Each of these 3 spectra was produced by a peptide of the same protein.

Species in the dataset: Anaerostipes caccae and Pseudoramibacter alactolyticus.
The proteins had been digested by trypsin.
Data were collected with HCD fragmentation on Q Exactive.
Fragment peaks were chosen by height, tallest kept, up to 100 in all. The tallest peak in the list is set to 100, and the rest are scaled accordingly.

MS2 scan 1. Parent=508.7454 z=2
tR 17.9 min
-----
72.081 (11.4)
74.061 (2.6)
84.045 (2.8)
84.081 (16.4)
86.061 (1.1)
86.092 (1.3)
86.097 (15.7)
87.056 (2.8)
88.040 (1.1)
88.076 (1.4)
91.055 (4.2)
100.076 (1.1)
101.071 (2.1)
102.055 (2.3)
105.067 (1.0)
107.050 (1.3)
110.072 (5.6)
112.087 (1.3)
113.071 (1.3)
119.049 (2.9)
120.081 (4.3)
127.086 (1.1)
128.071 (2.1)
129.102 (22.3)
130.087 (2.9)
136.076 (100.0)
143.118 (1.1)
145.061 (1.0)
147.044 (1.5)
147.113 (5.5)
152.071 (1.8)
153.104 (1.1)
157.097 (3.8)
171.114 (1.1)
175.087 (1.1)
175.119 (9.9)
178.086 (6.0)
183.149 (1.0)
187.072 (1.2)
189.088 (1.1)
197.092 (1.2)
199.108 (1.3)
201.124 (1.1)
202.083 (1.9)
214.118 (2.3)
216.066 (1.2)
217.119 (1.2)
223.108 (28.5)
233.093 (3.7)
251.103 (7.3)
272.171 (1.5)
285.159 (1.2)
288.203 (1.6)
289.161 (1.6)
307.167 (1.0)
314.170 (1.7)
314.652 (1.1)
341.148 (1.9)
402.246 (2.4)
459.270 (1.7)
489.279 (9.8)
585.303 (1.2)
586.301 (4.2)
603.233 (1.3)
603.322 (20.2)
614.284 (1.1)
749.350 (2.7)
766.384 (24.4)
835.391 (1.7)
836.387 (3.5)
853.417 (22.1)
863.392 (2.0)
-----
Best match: YSYNSNIR, 0.99
Ions assigned: 175.12 -> y(1) | 288.20 -> y(2) | 402.25 -> y(3) | 489.28 -> y(4) | 603.32 -> y(5) | 766.38 -> y(6) | 853.42 -> y(7) | 251.10 -> b(2) | 586.30 -> y(5)-NH3 | 836.39 -> y(7)-NH3 | 233.09 -> b(2)-H2O | 223.11 -> a(2) | 202.08 -> internal NS | 86.10 -> imm. L/I | 87.06 -> imm. N | 112.09 -> imm. R-NH3 | 136.08 -> imm. Y

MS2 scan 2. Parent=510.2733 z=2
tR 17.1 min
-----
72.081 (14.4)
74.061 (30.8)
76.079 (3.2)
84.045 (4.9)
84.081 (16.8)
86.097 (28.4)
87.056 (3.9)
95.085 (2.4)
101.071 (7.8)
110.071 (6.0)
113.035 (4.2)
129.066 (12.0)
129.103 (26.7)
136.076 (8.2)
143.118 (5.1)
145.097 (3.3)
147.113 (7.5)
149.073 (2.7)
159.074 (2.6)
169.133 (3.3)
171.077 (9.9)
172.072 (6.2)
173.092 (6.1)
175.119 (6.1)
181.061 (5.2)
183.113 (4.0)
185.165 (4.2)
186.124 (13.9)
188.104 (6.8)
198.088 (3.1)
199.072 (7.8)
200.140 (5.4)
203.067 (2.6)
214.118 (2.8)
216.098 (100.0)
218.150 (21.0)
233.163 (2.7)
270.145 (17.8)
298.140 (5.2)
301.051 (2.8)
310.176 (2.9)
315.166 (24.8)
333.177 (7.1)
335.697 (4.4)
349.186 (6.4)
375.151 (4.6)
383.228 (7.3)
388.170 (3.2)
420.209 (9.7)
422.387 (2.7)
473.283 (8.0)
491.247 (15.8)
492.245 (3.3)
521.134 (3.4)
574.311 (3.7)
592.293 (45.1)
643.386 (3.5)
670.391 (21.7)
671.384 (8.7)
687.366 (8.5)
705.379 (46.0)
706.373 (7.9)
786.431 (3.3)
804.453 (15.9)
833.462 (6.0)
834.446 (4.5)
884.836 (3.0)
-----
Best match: TNVLTASDAK, 0.99
Ions assigned: 147.11 -> y(1) | 218.15 -> y(2) | 333.18 -> y(3) | 420.21 -> y(4) | 491.25 -> y(5) | 592.29 -> y(6) | 705.38 -> y(7) | 804.45 -> y(8) | 216.10 -> b(2) | 315.17 -> b(3) | 687.37 -> b(7) | 129.10 -> y(1)-H2O | 200.14 -> y(2)-H2O | 786.43 -> y(8)-H2O | 198.09 -> b(2)-H2O | 199.07 -> b(2)-NH3 | 298.14 -> b(3)-NH3 | 74.06 -> a(1) | 188.10 -> a(2) | 145.10 -> internal TA-CO | 173.09 -> internal TA | 186.12 -> internal NV-CO | 203.07 -> internal SD | 214.12 -> internal NV | 375.15 -> internal TASD | 72.08 -> imm. V | 84.08 -> imm. K-NH3 | 86.10 -> imm. L/I | 87.06 -> imm. N

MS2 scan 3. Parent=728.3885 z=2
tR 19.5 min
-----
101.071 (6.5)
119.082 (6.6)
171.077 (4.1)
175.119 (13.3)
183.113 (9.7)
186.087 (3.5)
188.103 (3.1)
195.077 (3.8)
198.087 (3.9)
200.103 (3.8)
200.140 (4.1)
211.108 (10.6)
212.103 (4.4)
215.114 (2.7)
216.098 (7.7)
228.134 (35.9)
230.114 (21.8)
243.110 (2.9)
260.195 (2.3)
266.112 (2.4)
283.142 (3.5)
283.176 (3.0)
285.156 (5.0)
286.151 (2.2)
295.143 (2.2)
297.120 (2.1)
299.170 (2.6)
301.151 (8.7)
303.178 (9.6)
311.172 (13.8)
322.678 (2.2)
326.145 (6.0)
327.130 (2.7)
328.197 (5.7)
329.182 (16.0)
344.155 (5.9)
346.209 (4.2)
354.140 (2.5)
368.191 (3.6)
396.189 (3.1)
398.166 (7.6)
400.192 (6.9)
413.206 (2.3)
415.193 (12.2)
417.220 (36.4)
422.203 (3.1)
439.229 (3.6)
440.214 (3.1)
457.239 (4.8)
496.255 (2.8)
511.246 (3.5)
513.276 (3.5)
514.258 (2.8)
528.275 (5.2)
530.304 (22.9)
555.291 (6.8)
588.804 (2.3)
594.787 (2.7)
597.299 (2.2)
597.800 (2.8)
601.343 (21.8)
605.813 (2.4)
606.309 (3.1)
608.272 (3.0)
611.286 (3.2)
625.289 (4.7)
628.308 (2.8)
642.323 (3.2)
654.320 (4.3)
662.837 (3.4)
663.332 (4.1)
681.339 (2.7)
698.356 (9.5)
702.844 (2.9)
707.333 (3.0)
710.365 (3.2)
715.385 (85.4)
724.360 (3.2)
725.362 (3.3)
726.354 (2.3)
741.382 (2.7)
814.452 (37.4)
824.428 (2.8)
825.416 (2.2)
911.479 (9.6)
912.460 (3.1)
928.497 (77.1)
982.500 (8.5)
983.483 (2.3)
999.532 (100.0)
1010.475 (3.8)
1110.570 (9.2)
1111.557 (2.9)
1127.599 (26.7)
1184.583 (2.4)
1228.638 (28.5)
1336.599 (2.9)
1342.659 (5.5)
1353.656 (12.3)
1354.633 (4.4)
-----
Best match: INTQANVNAINQR, 0.99
Ions assigned: 175.12 -> y(1) | 303.18 -> y(2) | 417.22 -> y(3) | 530.30 -> y(4) | 601.34 -> y(5) | 715.39 -> y(6) | 814.45 -> y(7) | 928.50 -> y(8) | 999.53 -> y(9) | 1127.60 -> y(10) | 1228.64 -> y(11) | 228.13 -> b(2) | 329.18 -> b(3) | 457.24 -> b(4) | 528.28 -> b(5) | 642.32 -> b(6) | 741.38 -> b(7) | 286.15 -> y(2)-NH3 | 400.19 -> y(3)-NH3 | 513.28 -> y(4)-NH3 | 698.36 -> y(6)-NH3 | 911.48 -> y(8)-NH3 | 982.50 -> y(9)-NH3 | 1110.57 -> y(10)-NH3 | 605.81 -> y(11)-H2O++ | 606.31 -> y(11)-NH3++ | 662.84 -> y(12)-H2O++ | 663.33 -> y(12)-NH3++ | 211.11 -> b(2)-NH3 | 311.17 -> b(3)-H2O | 439.23 -> b(4)-H2O | 440.21 -> b(4)-NH3 | 511.25 -> b(5)-NH3 | 625.29 -> b(6)-NH3 | 724.36 -> b(7)-NH3 | 200.14 -> a(2) | 186.09 -> internal AN | 188.10 -> internal NT-CO | 198.09 -> internal NT-H2O | 200.10 -> internal QA | 212.10 -> internal TQ-H2O | 215.11 -> internal NQ-CO | 216.10 -> internal NT | 230.11 -> internal TQ | 243.11 -> internal NQ | 283.14 -> internal TQA-H2O | 285.16 -> internal ANV | 299.17 -> internal NAI | 301.15 -> internal TQA | 326.15 -> internal NTQ-H2O | 344.16 -> internal NTQ | 415.19 -> internal NTQA | 101.07 -> imm. Q

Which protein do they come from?
Bacterial pre-peptidase domain protein (ANACAC_00641, B0MAR5, Anaerostipes caccae).

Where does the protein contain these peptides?
INTQANVNAINQR (84-96), YSYNSNIR (267-274), TNVLTASDAK (327-336).

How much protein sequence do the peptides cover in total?
31 of 419 residues; coverage 7%.